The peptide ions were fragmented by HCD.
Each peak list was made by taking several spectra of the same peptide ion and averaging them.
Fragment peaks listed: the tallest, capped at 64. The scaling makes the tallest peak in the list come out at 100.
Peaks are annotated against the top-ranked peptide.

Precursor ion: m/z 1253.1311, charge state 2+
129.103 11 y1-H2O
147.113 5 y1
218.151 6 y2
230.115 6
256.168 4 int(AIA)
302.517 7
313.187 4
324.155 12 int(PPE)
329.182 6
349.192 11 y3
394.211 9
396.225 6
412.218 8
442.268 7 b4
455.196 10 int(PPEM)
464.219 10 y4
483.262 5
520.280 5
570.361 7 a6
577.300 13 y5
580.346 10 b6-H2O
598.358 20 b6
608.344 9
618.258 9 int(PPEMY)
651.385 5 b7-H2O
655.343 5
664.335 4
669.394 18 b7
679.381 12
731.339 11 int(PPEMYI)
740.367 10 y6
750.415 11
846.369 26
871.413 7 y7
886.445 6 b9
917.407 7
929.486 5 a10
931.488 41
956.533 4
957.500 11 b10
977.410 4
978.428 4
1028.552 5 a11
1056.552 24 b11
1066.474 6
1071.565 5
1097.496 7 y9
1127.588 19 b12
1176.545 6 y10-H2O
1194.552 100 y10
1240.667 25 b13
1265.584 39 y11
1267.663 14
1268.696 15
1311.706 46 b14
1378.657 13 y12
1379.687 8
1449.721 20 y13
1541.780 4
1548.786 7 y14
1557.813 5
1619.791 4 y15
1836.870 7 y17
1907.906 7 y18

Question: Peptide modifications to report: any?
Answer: Yes, the peptide carries carbamidomethylation on C9.

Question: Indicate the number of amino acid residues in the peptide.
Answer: 24 residues in total.

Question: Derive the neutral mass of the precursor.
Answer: M = (m/z − 1.00728) × 2 = 2504.248 Da.

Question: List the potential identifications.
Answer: KELAGVAGC[Carbamidomethyl]AVAIAPPEMYIDMAK - secure

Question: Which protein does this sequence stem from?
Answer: Triosephosphate isomerase (tpiA, P0A858), residues 28 to 51.

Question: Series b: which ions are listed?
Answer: b4, b6, b7, b9, b10, b11, b12, b13 and b14.

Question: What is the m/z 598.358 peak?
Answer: The peak at m/z 598.358 is b6: the first 6 residues (KELAGV), charge 1+.

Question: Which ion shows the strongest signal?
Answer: The ion at m/z 1194.552 is y10, corresponding to the last 10 residues (PPEMYIDMAK), charge 1+.